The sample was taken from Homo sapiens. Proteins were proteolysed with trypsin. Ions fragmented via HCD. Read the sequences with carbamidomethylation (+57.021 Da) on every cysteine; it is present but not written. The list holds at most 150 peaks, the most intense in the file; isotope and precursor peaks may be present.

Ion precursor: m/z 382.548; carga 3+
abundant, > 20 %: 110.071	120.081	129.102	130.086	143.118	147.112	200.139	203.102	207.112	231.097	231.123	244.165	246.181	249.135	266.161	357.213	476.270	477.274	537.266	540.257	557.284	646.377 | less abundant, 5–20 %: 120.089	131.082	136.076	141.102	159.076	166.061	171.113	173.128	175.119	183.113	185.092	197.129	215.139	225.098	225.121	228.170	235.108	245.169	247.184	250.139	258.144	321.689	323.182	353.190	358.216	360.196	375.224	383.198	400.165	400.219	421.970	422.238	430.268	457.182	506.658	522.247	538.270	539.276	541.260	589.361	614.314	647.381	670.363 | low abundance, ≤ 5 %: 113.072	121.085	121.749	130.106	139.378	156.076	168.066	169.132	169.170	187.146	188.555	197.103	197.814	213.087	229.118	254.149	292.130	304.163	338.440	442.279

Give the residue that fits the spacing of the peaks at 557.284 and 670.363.
The observed gap, 113.079, agrees with the residue mass of leucine or isoleucine (L/I), 113.084.

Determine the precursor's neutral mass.
1144.622 Da, the result of (m/z minus 1.00728) times 3.

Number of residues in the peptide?
10 amino acid residues.

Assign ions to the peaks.
147.11 is y1 +K, 246.18 is y2 +V, 375.22 is y3 +E, 476.27 is y4 +T, 589.36 is y5 +L, 646.38 is y6 +G, 266.16 is b2 +KH, 353.19 is b3 +S, 557.28 is b5 +FG, 670.36 is b6 +L, 129.10 is y1-H2O, 130.09 is y1-NH3, 228.17 is y2-H2O, 357.21 is y3-H2O, 249.14 is b2-NH3, 539.28 is b5-H2O, 540.26 is b5-NH3, 143.12 is int(GL-CO), 171.11 is int(GL), 187.15 is int(LT-CO), 197.10 is int(HS-CO), 197.13 is int(LT-H2O), 203.10 is int(TE-CO), 207.11 is int(SF-CO), 213.09 is int(TE-H2O), 215.14 is int(LT), 225.10 is int(HS), 229.12 is int(EV), 231.10 is int(TE), 235.11 is int(SF), 292.13 is int(SFG), 110.07 is H immonium, 120.08 is F immonium, 121.09 is F immonium isotope, 130.11 is y1-H2O isotope, 247.18 is y2 isotope, 250.14 is b2-NH3 isotope, 358.22 is y3-H2O isotope, 477.27 is y4 isotope, 541.26 is b5-NH3 isotope, 647.38 is y6 isotope

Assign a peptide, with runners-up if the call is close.
KHSFGLTEVK
Confidence: 99%
Could also be: nothing close

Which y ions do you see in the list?
y1, y2, y3, y4, y5 and y6.

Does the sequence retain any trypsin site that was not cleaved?
1 skipped, after K1.